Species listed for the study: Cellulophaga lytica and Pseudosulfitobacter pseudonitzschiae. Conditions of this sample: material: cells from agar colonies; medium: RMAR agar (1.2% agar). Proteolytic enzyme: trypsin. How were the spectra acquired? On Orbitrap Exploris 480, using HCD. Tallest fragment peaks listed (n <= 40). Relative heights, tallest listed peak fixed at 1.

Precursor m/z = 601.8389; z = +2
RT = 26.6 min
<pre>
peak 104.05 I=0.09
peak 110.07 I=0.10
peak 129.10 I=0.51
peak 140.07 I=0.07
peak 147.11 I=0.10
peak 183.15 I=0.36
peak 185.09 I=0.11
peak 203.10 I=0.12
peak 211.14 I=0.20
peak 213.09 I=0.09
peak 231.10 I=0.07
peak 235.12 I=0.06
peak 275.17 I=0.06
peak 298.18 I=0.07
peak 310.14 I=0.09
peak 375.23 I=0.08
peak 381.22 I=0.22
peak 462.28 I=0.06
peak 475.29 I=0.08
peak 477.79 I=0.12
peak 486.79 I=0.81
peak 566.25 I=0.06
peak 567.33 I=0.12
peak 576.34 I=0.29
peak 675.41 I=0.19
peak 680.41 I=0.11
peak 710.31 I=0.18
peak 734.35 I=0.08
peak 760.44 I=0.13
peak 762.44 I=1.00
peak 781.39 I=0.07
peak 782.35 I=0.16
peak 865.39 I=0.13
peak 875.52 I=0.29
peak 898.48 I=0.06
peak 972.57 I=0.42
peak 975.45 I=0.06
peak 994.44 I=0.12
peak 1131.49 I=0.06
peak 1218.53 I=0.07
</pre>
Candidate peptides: {"ETPLSVTSLGAK": "near certain, 99%"}
Elemental formula: C52H91N13O19
Error: +6.5 ppm
Protein's organism: Cellulophaga lytica
Measured neutral mass: 1201.663 Da
Matched peaks:
m/z 129.10: y(1)-H2O
m/z 147.11: y(1)
m/z 183.15: int(PL-CO)
m/z 203.10: a(2)
m/z 211.14: int(PL)
m/z 213.09: b(2)-H2O
m/z 231.10: b(2)
m/z 275.17: y(3)
m/z 298.18: int(PLS)
m/z 310.14: b(3)-H2O
m/z 475.29: y(5)
m/z 477.79: y(10)-H2O^2+
m/z 486.79: y(10)^2+
m/z 576.34: y(6)
m/z 675.41: y(7)
m/z 762.44: y(8)
m/z 875.52: y(9)
m/z 972.57: y(10)
Probably mixed in: SDQEHLPVSMLSVPHK, 3+, precursor 601.98. Ions: y(3) 381.22, y(5) 567.33, y(6) 680.41, b(6) 710.31, y(8) 898.48